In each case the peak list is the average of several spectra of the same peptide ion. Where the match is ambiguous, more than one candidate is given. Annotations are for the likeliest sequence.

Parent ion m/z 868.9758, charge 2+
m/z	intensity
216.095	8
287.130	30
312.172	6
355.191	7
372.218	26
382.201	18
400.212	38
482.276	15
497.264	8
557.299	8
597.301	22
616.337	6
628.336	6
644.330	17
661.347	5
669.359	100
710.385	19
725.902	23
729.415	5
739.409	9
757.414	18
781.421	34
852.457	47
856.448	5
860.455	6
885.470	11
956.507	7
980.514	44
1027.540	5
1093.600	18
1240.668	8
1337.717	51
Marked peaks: 312.172 (y2), 482.276 (y4), 597.301 (y5), 710.385 (y6), 781.421 (y7), 852.457 (y8), 980.514 (y9), 1093.600 (y10), 1240.668 (y11), 1337.717 (y12), 669.359 (y12++), 725.902 (y13++), 216.095 (b3), 287.130 (b4), 400.212 (b5), 497.264 (b6), 644.330 (b7), 757.414 (b8), 885.470 (b9), 956.507 (b10), 1027.540 (b11), 382.201 (b5-H2O), 739.409 (b8-H2O), 372.218 (a5), 616.337 (a7), 729.415 (a8), 860.455 (parent-NH3++), 557.299 (internal PFLQA), 628.336 (internal PFLQAA)
Possible sequences: {"TGGALPFLQAAIDVAHR": "99%"}
PTMs: none
Molecular formula: C78H125N23O22
Monoisotopic mass: 1735.9370 Da
Matched intensity: 97%
Bond coverage: 12 of 16

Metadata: Taxonomy: Zea mays. Peptide fragmentation: CID.